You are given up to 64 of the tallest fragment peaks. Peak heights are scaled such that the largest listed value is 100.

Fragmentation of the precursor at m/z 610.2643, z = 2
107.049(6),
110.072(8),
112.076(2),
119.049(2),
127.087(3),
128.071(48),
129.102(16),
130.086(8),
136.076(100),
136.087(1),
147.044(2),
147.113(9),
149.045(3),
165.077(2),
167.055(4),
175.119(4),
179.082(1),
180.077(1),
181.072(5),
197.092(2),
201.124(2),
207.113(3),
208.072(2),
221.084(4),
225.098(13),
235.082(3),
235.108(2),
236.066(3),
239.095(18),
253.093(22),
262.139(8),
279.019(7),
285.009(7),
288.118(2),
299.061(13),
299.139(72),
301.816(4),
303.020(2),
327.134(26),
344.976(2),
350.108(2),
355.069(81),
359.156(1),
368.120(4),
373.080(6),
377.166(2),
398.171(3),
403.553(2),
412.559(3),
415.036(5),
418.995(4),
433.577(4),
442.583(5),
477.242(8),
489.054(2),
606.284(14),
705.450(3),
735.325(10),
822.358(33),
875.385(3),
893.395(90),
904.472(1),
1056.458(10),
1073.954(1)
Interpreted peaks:
175.119	y1
477.242	y4
606.284	y5
735.325	y6
822.358	y7
893.395	y8
1056.458	y9
327.134	b2
398.171	b3
875.385	y8-H2O
299.139	a2
207.113	YA-CO internal
235.108	YA internal
288.118	ASE internal
136.076	imm(Y)
Matches: {"YYASEESSQR": "99%"}
Elemental formula: C51H74N14O21; Calculated monoisotopic mass: 1218.5153 Da; Share of listed intensity explained: 51%; Cleavages seen: 7 of 9; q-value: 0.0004; Measured neutral mass: 1218.514 Da

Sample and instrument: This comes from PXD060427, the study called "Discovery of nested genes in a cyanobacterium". Organism of origin: Synechocystis sp. PCC 6803. Proteolysis was carried out with trypsin. The instrument was Q Exactive HF. Fragments with a clear isotope pattern were recalculated as singly charged ions.